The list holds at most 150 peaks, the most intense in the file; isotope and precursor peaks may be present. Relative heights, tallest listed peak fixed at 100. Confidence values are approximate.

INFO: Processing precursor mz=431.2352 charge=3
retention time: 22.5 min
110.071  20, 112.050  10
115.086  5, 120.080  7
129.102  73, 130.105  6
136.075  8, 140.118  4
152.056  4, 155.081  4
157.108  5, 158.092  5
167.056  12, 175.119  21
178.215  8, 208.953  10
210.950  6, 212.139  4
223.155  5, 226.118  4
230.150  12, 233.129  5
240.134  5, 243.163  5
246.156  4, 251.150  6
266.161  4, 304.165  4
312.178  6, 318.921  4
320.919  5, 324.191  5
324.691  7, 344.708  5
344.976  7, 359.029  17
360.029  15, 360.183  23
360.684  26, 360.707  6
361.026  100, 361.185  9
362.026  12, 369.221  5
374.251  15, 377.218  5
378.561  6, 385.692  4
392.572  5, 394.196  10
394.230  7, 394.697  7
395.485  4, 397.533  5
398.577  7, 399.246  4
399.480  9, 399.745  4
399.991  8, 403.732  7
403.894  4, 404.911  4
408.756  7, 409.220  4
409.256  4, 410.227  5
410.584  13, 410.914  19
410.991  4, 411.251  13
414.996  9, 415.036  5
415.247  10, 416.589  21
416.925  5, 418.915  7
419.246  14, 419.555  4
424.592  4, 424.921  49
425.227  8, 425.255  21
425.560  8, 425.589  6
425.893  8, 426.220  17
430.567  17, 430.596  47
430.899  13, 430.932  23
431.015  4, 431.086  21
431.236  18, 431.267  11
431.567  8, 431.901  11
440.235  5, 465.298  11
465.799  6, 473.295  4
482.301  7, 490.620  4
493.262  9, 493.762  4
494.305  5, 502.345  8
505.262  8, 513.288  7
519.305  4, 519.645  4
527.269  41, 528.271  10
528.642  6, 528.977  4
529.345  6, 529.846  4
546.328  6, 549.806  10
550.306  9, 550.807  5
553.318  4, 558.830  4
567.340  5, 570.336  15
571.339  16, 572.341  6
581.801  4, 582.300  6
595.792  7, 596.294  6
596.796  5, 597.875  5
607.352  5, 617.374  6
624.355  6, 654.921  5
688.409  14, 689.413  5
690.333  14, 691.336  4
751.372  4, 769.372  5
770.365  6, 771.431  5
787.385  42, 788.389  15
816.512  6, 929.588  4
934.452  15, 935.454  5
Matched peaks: immonium H 110.071 | immonium F 120.080 | immonium Y 136.075 | y1-H2O 157.108 | y1-NH3 158.092 | y1 175.119 | b2-H2O 212.139 | b2 230.150 | y2 312.178 | internal TKF 377.218 | y6²⁺ 394.196 | y6²⁺ 13C 394.697 | precursor-H2O³⁺ 425.227 | precursor-NH3³⁺ 425.560 | precursor-NH3³⁺ 13C 425.893 | y3 426.220 | precursor³⁺ 431.236 | precursor³⁺ 13C 431.567 | precursor³⁺ 13C2 431.901 | y4 527.269 | y4 13C 528.271 | y9²⁺ 582.300 | y5 690.333 | y5 13C 691.336 | y6-H2O 769.372 | y6-NH3 770.365 | y6 787.385 | y6 13C 788.389 | y7 934.452 | y7 13C 935.454
Best candidate: KTKFPYTNHR
Conf.: 0.99
Close rivals: -
Calculated mass: 1290.6833 Da
Explained intensity: 23%
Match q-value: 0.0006
Precursor neutral mass: 1290.684 Da
Residues whose order the peaks leave open: none

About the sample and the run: The origin of the sample is Homo sapiens. The sample: extract: HLA-I bound peptides (immunoprecipitation). Take into account that no protease digestion was applied to these peptides. Fragmentation was carried out by HCD, with Orbitrap Fusion Lumos as the instrument.